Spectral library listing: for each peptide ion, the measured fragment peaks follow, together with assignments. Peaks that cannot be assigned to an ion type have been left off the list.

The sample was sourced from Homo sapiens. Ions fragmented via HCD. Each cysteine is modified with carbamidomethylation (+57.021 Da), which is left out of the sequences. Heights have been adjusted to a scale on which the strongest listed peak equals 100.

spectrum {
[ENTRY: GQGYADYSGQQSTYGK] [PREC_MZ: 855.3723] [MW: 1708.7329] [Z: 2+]
m/z	abundance	annotation
1524.659	17	y14
1304.575	55	y12
1233.535	47	y11
1118.509	52	y10
955.447	75	y9
938.411	9	y9-NH3
868.414	47	y8
811.385	8	y7
683.334	30	y6
666.307	15	y6-NH3
665.321	8	y6-H2O
574.222	5	b6-H2O
555.276	56	y5
477.206	5	b5
468.244	30	y4
460.179	7	b5-NH3
449.212	6	a5
437.165	6	internal ADYS
436.181	7	internal YSGQ
407.154	14	internal GYAD
406.172	10	b4
401.178	10	internal SGQQ
389.145	13	b4-NH3
378.177	28	a4
367.197	42	y3
366.127	6	internal DYS
350.134	20	internal YAD
349.149	8	internal QGY
314.145	14	internal GQQ
292.128	14	internal GYA
273.119	11	internal SGQ
257.124	11	internal QQ
251.102	11	internal YS
243.108	93	b3
235.107	8	internal YA
226.082	21	b3-NH3
225.098	6	b3-H2O
221.092	30	internal GY
204.134	54	y2
193.097	43	internal GY-CO
186.123	8	y2-H2O
186.087	100	b2
169.061	47	b2-NH3
158.092	6	a2
147.113	10	y1
136.075	64	imm. Y
129.102	11	y1-H2O
}
Confidence: 99%

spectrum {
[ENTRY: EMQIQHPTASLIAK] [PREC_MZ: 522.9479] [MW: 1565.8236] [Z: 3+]
m/z	abundance	annotation
1065.604	4	y10
937.543	15	y9
919.534	3	y9-H2O
800.486	100	y8
782.479	4	y8-H2O
719.394	3	y13 2+
703.434	9	y7
654.379	9	y12 2+ isotope
653.879	6	y12 2+
645.364	51	y12-NH3 2+
644.872	16	y12-H2O 2+
589.848	19	y11 2+
583.341	6	internal PTASLI
533.305	3	y10 2+
531.349	5	y5
524.794	29	y10-NH3 2+
484.224	3	b4-H2O
469.276	31	y9 2+
460.271	10	y9-H2O 2+
400.746	17	y8 2+
389.150	3	b3
379.208	16	internal IQH
371.137	50	b3-H2O
331.233	8	y3
266.124	6	internal QH
260.106	9	internal MQ
243.079	23	b2-H2O
242.149	7	internal QI
235.120	5	internal HP
233.095	18	a2
218.150	21	y2
214.154	5	internal QI-CO
201.123	5	y2-NH3
147.113	15	y1
130.086	8	y1-NH3
129.102	15	y1-H2O
110.071	26	imm. H
}
Confidence: 99%

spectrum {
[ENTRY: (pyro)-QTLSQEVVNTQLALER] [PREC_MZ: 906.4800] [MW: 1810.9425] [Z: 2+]
m/z	abundance	annotation
1271.701	28	y11
1142.661	27	y10
1043.590	90	y9
1026.566	11	y9-NH3
944.519	95	y8
927.500	14	y8-NH3
926.515	25	y8-H2O
830.475	39	y7
769.378	12	b7
729.428	10	y6
670.310	100	b6
652.292	11	b6-H2O
601.371	31	y5
541.268	21	b5
523.254	26	b5-H2O
488.287	51	y4
417.249	61	y3
413.204	28	b4
395.194	15	b4-H2O
345.142	33	internal SQE
327.130	7	internal SQE-H2O
326.173	15	b3
308.160	27	b3-H2O
304.163	32	y2
258.110	15	internal QE
240.100	7	internal QE-H2O
216.099	29	internal SQ
198.088	6	internal SQ-H2O
175.120	53	y1
}
Confidence: 99%